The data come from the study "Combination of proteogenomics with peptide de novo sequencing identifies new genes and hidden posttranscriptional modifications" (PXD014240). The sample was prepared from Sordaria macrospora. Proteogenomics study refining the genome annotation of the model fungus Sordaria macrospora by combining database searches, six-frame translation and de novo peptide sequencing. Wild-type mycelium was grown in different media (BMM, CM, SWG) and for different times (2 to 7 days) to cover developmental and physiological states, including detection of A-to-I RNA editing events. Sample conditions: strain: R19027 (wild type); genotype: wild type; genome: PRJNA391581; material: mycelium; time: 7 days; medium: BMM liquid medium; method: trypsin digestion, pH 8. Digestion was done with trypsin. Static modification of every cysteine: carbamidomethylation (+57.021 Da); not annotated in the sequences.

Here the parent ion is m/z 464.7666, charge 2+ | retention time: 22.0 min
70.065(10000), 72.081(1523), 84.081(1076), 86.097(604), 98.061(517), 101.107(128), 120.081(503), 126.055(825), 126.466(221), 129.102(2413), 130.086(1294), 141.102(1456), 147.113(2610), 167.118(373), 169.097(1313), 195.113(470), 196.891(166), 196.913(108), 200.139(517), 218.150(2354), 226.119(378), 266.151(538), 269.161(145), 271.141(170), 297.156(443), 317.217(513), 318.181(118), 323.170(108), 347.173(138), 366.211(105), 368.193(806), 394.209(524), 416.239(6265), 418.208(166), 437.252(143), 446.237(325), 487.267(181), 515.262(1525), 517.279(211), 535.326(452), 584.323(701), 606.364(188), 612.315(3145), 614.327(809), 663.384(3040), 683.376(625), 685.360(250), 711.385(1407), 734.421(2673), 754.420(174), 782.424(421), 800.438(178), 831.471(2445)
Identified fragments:
m/z 70.07: immonium P
m/z 72.08: immonium V
m/z 84.08: immonium K-NH3
m/z 101.11: immonium K
m/z 120.08: immonium F
m/z 129.10: y(1)-H2O+
m/z 130.09: y(1)-NH3+
m/z 141.10: internal PA-CO
m/z 147.11: y(1)+
m/z 167.12: a(2)+
m/z 169.10: internal PA
m/z 195.11: b(2)+
m/z 200.14: y(2)-H2O+
m/z 218.15: y(2)+
m/z 226.12: internal PAG
m/z 266.15: b(3)+
m/z 271.14: internal AGAA
m/z 297.16: internal PAGA
m/z 317.22: y(3)+
m/z 318.18: internal AFV
m/z 323.17: b(4)+
m/z 347.17: internal GAAF
m/z 366.21: a(5)+
m/z 368.19: internal PAGAA
m/z 394.21: b(5)+
m/z 416.24: y(9)++
m/z 515.26: internal PAGAAF
m/z 535.33: y(5)+
m/z 584.32: a(7)+
m/z 606.36: y(6)+
m/z 612.32: b(7)+
m/z 663.38: y(7)+
m/z 711.39: b(8)+
m/z 734.42: y(8)+
m/z 782.42: b(9)+
m/z 831.47: y(9)+
ID: PPAGAAFVAK
Reliability: firm
Modifications: none; Calculated mass: 927.5178 Da; Mass error: +0.9 ppm; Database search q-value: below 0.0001; From protein: DUF292-domain-containing protein (SMACR_01828, A0A8S9A2Z4); Protein positions: 2-11